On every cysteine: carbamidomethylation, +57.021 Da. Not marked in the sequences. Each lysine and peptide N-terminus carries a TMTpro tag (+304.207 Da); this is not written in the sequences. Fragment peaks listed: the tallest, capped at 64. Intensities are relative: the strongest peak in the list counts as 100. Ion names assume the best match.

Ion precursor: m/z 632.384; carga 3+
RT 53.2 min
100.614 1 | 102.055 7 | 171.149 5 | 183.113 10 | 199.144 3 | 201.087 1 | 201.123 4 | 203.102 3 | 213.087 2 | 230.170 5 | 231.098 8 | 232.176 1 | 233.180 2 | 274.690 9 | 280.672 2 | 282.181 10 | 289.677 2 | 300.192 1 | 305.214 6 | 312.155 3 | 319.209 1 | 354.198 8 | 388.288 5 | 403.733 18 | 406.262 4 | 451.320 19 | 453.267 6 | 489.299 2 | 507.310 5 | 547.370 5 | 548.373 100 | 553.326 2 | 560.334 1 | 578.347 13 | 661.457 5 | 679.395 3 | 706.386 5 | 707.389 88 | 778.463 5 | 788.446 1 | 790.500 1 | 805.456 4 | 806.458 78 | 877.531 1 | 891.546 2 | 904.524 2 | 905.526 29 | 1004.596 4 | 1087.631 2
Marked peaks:
102.06	Imm-E
171.15	int. VV-CO
183.11	int. VT-H2O
199.14	int. VV
201.09	int. AE
201.12	int. VT
203.10	int. TE-CO
213.09	int. TE-H2O
231.10	int. TE
274.69	y2^2
282.18	int. VVT-H2O
300.19	int. VVT
305.21	cleaved tag
406.26	b1
451.32	y1
489.30	b2-H2O
507.31	b2
548.37	y2
560.33	b3-H2O
578.35	b3
661.46	y3
679.40	a4
707.39	b4
778.46	a5
788.45	b5-H2O
790.50	y4
806.46	b5
877.53	a6
891.55	y5
905.53	b6
1004.60	b7
1087.63	b8-H2O
Peptide: TTAEVVVTEIPK (confidence 99%)
Matched intensity: 86%; Bonds covered: 11 of 11; Organism: Homo sapiens; Precursor neutral mass: 1894.130 Da; Specificity: one end was not made by the enzyme

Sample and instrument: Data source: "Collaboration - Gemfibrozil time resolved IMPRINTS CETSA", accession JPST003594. This sample is of Homo sapiens origin. The sample: strain: PC3; fraction: 8. The proteins underwent trypsin digestion. Fragmentation was carried out by HCD, with Q Exactive as the instrument.